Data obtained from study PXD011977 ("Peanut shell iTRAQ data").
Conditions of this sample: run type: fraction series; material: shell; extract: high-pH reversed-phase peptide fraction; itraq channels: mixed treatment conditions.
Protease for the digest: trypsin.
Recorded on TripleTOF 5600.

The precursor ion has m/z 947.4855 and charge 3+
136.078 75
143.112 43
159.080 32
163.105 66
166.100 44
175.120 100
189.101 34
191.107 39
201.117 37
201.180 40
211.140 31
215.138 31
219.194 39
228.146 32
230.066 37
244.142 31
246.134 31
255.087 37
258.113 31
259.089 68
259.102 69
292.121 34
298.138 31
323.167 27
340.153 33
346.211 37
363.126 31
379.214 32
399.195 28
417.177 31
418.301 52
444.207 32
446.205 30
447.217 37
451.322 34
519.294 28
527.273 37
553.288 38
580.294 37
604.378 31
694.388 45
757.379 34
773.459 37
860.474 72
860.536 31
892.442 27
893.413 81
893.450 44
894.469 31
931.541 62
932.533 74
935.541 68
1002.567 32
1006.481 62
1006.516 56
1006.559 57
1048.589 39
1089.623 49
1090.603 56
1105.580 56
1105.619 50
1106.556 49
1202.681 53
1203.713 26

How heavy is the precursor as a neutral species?
Applying (m/z − 1.00728) × 3 yields 2839.435 Da.

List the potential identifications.
[iTRAQ8plex]-LMDNDLVLEQYLSAASPLLAGFR, 99%

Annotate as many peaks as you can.
175.12 = y1; 379.21 = y3; 773.46 = y7; 931.54 = y9; 1002.57 = y10; 1089.62 = y11; 1202.68 = y12; 418.30 = b1; 893.45 = b5; 1006.52 = b6; 1105.58 = b7; 136.08 = immonium Y

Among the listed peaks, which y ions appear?
y1, y3, y7, y9, y10, y11 and y12.

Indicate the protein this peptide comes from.
Phosphoinositide phosphatase SAC9 (Ahy_A03g011431, A0A445DQQ3), residues 1529 to 1551; number of other genes with the same peptide: 1.

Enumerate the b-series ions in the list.
b1, b5, b6 and b7.

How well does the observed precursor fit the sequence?
That is an error of -26.4 ppm, since the calculated m/z is 947.5105.